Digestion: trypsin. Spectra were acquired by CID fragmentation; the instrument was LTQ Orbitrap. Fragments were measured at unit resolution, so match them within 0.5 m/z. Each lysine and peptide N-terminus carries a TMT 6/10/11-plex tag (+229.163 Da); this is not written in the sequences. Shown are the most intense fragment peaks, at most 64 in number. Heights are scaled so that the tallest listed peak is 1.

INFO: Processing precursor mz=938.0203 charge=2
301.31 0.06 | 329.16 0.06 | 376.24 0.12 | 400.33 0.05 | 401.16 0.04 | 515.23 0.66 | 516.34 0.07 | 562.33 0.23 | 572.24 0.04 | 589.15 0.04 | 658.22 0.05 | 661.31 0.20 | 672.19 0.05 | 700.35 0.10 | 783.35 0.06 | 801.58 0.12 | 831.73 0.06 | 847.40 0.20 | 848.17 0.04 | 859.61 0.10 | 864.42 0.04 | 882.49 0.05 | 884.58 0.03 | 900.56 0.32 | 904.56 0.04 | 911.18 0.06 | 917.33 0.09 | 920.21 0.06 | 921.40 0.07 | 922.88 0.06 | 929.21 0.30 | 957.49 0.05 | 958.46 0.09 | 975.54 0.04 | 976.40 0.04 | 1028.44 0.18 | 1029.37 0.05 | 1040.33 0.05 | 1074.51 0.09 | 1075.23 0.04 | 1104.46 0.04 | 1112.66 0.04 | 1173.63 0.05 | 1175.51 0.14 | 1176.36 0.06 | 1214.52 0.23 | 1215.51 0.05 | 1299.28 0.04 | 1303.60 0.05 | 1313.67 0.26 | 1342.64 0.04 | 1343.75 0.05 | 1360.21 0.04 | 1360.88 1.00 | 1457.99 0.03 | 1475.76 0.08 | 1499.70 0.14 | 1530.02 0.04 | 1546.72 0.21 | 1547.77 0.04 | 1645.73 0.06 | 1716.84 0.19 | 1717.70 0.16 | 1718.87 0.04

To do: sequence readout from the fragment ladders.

The precursor appears at m/z 938.0203 with charge 2+; its neutral mass is 1874.026 Da.

y ions, from the C-terminus, starting at water plus a proton (19.018):
y1 376.24: +357.22 = K(+229.16)
y2 562.33: +186.09 = W
y3 661.31: +98.98 = V
y ion 847.40: +186.09 = possibly W, or A + D, or E + G, or S + V
y ion 975.54: +128.14 = Q
y ion 1074.51: +98.97 = V
y ion 1175.51: +101.00 = T
y ion 1303.60: +128.09 = Q
y ion 1360.88: +57.28 = G
y ion 1475.76: +114.88 = D
y ion 1546.72: +70.96 = A
Step from the final y ion to the whole peptide (MH+): 328.31 = V with the terminal +229.16

The b ladder begins at 1.007 (a proton) and is read from the N-terminus:
b1 329.16: +328.15 = V with the terminal +229.16
b2 400.33: +71.17 = A
b3 515.23: +114.90 = D
b4 572.24: +57.01 = G
b5 700.35: +128.11 = Q
b7 900.56: +200.21 = possibly A + E, or C + P, or L/I + S, or T + V
b8 1028.44: +127.88 = Q
b ion 1214.52: +186.08 = possibly W, or A + D, or E + G, or S + V
b ion 1313.67: +99.15 = V
b ion 1499.70: +186.03 = W
MH+ - H2O - last b ion: 357.32 = K(+229.16)

Combined: VADGQTVQ{186.08}VWK. These steps give only the mass of each gap.

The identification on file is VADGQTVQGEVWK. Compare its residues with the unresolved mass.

186.08: GE, 186.064 by calculation
The peptide's calculated mass is 1874.030 Da.

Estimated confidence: confident
Labelled peaks: [(301.31, "a(1)"), (329.16, "b(1)"), (376.24, "y(1)"), (400.33, "b(2)"), (515.23, "b(3)"), (516.34, "b(3) 13C"), (562.33, "y(2)"), (572.24, "b(4)"), (661.31, "y(3)"), (700.35, "b(5)"), (783.35, "b(6)-H2O"), (847.40, "y(5)"), (882.49, "b(7)-H2O"), (900.56, "b(7)"), (929.21, "precursor-H2O++"), (957.49, "y(6)-H2O"), (958.46, "y(6)-NH3"), (975.54, "y(6)"), (1028.44, "b(8)"), (1029.37, "b(8) 13C"), (1074.51, "y(7)"), (1175.51, "y(8)"), (1176.36, "y(8) 13C"), (1214.52, "b(10)"), (1215.51, "b(10) 13C"), (1303.60, "y(9)"), (1313.67, "b(11)"), (1342.64, "y(10)-H2O"), (1343.75, "y(10)-NH3"), (1360.88, "y(10)"), (1475.76, "y(11)"), (1499.70, "b(12)"), (1546.72, "y(12)"), (1547.77, "y(12) 13C")]